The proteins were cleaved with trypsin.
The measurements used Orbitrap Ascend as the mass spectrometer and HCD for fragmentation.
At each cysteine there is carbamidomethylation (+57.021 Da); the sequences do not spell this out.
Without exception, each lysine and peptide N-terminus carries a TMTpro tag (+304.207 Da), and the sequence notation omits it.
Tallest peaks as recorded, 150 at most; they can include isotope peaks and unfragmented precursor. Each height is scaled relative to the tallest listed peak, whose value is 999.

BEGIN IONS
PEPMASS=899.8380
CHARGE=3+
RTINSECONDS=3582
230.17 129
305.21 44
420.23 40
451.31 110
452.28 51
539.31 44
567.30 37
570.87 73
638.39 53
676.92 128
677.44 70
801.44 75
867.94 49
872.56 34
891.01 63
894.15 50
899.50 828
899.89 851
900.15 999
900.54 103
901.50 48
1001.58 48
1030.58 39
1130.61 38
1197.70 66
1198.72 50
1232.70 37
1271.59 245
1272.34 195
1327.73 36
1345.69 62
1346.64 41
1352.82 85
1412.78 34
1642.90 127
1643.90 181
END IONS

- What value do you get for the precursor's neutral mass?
  By the relation M = (m/z − 1.00728) × 3, M is 2696.492 Da.

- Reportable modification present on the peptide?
  Negative.

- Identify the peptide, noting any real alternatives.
  FSVYVTESQPDLSGKK
P(correct): 99%

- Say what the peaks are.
  451.31	y1
452.28	b1
539.31	b2
638.39	b3
676.92	y7^2
801.44	b4
891.01	y11-17^2
1001.58	b6
1030.58	y13^2
1130.61	b7
1345.69	b9
1352.82	y7